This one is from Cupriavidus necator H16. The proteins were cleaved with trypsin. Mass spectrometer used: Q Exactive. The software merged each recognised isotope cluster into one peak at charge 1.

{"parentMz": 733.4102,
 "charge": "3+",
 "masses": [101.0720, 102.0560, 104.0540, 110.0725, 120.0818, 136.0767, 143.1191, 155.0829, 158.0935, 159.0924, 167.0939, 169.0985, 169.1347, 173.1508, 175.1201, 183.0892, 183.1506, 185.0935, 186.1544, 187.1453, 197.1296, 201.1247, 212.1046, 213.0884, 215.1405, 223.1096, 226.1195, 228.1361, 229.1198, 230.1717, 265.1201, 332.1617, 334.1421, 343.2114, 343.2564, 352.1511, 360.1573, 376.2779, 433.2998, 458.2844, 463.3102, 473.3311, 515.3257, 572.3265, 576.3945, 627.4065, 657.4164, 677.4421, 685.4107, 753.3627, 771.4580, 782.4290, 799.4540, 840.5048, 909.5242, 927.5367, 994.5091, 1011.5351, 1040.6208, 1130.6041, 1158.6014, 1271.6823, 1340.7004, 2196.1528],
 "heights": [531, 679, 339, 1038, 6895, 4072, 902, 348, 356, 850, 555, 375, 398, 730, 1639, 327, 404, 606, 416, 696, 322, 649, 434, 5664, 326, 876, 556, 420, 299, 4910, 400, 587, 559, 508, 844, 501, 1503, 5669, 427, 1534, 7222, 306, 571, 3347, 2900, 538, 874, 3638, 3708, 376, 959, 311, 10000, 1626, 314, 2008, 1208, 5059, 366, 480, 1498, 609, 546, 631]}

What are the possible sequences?
- (tmt)-LDNLNPDFLSYTLSK(tmt) [confident, 99%]

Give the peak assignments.
m/z 120.0818: imm. F
m/z 136.0767: imm. Y
m/z 185.0935: int. PD-CO
m/z 187.1453: int. TL-CO
m/z 197.1296: int. TL-H2O
m/z 201.1247: int. LS
m/z 212.1046: int. NP
m/z 213.0884: int. PD
m/z 215.1405: int. TL
m/z 228.1361: int. NL
m/z 230.1717: cleaved tag
m/z 265.1201: int. YT
m/z 334.1421: int. SYT-H2O
m/z 343.2564: b1
m/z 352.1511: int. SYT
m/z 360.1573: int. PDF
m/z 376.2779: y1
m/z 458.2844: b2
m/z 463.3102: y2
m/z 572.3265: b3
m/z 576.3945: y3
m/z 657.4164: a4
m/z 677.4421: y4
m/z 685.4107: b4
m/z 771.4580: a5
m/z 782.4290: b5-NH3
m/z 799.4540: b5
m/z 840.5048: y5
m/z 909.5242: y6-H2O
m/z 927.5367: y6
m/z 994.5091: b7-NH3
m/z 1011.5351: b7
m/z 1040.6208: y7
m/z 1130.6041: a8
m/z 1158.6014: b8
m/z 1271.6823: b9
m/z 1340.7004: b10-H2O

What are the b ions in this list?
b1, b2, b3, b4, b5, b7, b8 and b9.